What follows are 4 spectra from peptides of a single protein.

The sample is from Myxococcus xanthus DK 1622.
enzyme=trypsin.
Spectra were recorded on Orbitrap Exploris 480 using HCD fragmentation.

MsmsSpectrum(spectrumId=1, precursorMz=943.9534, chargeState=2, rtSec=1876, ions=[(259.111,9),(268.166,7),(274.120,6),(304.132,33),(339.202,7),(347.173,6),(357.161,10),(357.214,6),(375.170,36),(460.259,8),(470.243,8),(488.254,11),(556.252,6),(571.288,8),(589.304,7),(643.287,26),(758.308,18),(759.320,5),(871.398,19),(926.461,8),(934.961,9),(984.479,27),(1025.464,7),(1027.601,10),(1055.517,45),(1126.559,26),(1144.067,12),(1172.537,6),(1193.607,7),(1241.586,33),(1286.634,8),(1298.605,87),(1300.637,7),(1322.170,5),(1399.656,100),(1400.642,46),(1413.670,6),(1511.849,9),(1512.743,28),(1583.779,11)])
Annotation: 274.120 is internal AMA | 304.132 is b3 | 347.173 is a4 | 357.161 is b4-H2O | 375.170 is b4 | 460.259 is a5 | 470.243 is b5-H2O | 488.254 is b5 | 556.252 is y4 | 571.288 is b6-H2O | 589.304 is b6 | 643.287 is y5 | 758.308 is y6 | 871.398 is y7 | 934.961 is precursor-H2O++ | 984.479 is y8 | 1055.517 is y9 | 1126.559 is y10 | 1241.586 is y11 | 1298.605 is y12 | 1399.656 is y13 | 1512.743 is y14 | 1583.779 is y15
Plausible peptides:
* TAMALTGN[Deamidated]AALLDSSYMR	99%

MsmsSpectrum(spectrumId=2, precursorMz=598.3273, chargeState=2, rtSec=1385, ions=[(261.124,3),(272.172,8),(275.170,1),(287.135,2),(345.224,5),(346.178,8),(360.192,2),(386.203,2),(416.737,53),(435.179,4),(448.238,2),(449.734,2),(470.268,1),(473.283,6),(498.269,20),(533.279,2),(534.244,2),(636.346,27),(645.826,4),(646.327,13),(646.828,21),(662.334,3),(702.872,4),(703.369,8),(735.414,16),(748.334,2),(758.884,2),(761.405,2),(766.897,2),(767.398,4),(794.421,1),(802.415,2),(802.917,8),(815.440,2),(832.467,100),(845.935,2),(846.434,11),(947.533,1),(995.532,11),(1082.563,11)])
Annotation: 261.124 is internal YP | 345.224 is y3 | 346.178 is b3-H2O | 360.192 is internal YPV | 416.737 is y7++ | 473.283 is y4 | 498.269 is y8++ | 636.346 is y5 | 735.414 is y6 | 815.440 is y7-NH3 | 832.467 is y7 | 995.532 is y8 | 1082.563 is y9
Plausible peptides:
* LSYPVYQGIR	99%

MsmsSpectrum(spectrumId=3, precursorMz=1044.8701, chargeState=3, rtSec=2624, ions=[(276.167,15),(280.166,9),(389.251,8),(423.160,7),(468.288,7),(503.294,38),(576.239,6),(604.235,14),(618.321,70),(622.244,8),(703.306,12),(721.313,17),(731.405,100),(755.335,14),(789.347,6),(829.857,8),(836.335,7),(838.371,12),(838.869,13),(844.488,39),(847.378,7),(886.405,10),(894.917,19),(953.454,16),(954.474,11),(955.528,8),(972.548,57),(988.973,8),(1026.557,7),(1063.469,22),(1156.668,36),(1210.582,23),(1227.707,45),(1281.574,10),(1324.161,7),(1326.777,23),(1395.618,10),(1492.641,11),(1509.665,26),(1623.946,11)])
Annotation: 276.167 is y2 | 389.251 is y3 | 503.294 is y4 | 604.235 is b6-H2O | 618.321 is y5 | 622.244 is b6 | 703.306 is b7-H2O | 721.313 is b7 | 731.405 is y6 | 836.335 is b8 | 844.488 is y7 | 955.528 is y8-NH3 | 972.548 is y8 | 1026.557 is y9-NH3 | 1063.469 is b11 | 1156.668 is y10 | 1227.707 is y11 | 1281.574 is b13 | 1326.777 is y12 | 1395.618 is b14 | 1492.641 is b15-NH3 | 1509.665 is b15 | 1623.946 is y15
Plausible peptides:
* EQGSGYVDGGIFANNPSLVALAQIIN[Deamidated]NITR	95%

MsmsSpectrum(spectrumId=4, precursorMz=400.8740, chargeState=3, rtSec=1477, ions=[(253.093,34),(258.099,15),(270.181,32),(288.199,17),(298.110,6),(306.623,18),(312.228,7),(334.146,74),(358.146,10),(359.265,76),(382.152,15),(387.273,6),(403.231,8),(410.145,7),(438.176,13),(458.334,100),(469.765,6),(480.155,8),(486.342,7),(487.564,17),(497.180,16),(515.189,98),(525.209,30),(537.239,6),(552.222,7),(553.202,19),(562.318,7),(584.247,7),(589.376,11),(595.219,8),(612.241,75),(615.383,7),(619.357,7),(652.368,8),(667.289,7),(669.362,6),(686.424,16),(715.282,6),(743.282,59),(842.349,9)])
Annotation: 253.093 is internal HD | 258.099 is b4++ | 306.623 is b5++ | 312.228 is internal VLV | 359.265 is y3 | 382.152 is b3-H2O | 458.334 is y4 | 469.765 is y8++ | 497.180 is b4-H2O | 515.189 is b4 | 584.247 is a5 | 589.376 is y5 | 612.241 is b5 | 686.424 is y6 | 715.282 is a6 | 743.282 is b6 | 842.349 is b7
Plausible peptides:
* DFHDPMVLVK	99%

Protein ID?
Patatin-like phospholipase family protein (MXAN_4295, Q1D4F3).

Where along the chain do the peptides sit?
TAMALTGNAALLDSSYMR (94-111), LSYPVYQGIR (180-189), EQGSGYVDGGIFANNPSLVALAQIINNITR (190-219), DFHDPMVLVK (272-281).

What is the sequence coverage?
The peptides include 68 of the 359 residues of the protein (19%).